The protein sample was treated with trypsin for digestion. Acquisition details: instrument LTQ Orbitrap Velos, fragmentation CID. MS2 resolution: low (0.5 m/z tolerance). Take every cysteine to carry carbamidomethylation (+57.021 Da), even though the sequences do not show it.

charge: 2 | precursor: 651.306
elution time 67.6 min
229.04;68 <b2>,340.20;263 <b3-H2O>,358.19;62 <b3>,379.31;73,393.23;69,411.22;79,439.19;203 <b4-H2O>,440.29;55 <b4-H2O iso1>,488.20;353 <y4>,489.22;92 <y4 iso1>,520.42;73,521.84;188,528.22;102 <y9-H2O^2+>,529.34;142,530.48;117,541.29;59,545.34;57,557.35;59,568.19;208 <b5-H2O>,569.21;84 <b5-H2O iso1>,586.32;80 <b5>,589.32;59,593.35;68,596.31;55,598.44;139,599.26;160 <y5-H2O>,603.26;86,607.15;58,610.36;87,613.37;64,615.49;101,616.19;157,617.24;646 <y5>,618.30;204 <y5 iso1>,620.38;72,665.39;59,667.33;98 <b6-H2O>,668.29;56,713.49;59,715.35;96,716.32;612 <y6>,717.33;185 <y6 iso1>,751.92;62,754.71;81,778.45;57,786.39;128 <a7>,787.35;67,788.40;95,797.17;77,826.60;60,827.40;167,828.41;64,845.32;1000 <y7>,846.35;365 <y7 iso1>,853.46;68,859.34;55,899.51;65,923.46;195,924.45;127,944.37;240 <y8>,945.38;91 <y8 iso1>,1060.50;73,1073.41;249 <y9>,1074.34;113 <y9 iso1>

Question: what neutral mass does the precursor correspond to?
1300.597 Da [(m/z − 1.00728) × 2].

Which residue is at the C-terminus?
Lysine (K)

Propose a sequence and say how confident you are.
EVEVEVESMDK[Label:13C(6)15N(2)]
Probability: 99%

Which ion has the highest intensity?
Peak m/z 845.32 -> y7: the last 7 residues (EVESMDK), charge 1+.

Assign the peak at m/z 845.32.
Assignment for m/z 845.32: y7, i.e. the last 7 residues (EVESMDK), charge 1+.

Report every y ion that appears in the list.
y4, y5, y6, y7, y8 and y9.